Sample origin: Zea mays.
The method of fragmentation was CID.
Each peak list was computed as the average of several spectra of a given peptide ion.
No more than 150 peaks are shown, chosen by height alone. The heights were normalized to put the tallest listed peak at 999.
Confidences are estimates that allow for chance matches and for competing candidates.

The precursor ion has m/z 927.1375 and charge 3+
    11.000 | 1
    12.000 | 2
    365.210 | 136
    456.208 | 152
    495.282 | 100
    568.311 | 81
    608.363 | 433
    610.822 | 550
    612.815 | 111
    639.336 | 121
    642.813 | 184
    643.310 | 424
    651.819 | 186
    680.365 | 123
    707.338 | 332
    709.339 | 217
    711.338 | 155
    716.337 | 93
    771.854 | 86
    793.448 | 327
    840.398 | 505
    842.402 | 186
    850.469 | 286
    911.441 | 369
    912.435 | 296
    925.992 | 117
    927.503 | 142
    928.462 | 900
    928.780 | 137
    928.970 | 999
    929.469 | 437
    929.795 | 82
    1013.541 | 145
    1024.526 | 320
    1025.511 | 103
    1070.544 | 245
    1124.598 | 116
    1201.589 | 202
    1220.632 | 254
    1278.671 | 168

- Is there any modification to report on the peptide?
  Yep: carbamidomethylation on C22.

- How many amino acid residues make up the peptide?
  Its length is 27 residues.

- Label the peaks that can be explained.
  y3 +FAK: 365.210
y6 +C[Carbamidomethyl]LA: 709.339
y7 +M: 840.398
y8 +A: 911.441
y8 2+: 456.208
y9 +L: 1024.526
y11 +PV: 1220.632
y11 2+: 610.822
y12 2+ +G: 639.336
b5: 495.282
b6 +L: 608.363
b8 +GQ: 793.448
b9 +G: 850.469
b10 +Y: 1013.541
b11 +G: 1070.544
b12 +M: 1201.589
y8 13C: 912.435

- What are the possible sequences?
  1. IPNAVLGQGYGMTEAGPVLAMC[Carbamidomethyl]LAFAK 0.99

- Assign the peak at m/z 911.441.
  That's y8 at m/z 911.441, in other words the last 8 residues (AMCLAFAK), charge 1+.

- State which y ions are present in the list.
  y3, y6, y7, y8, y9, y11 and y12.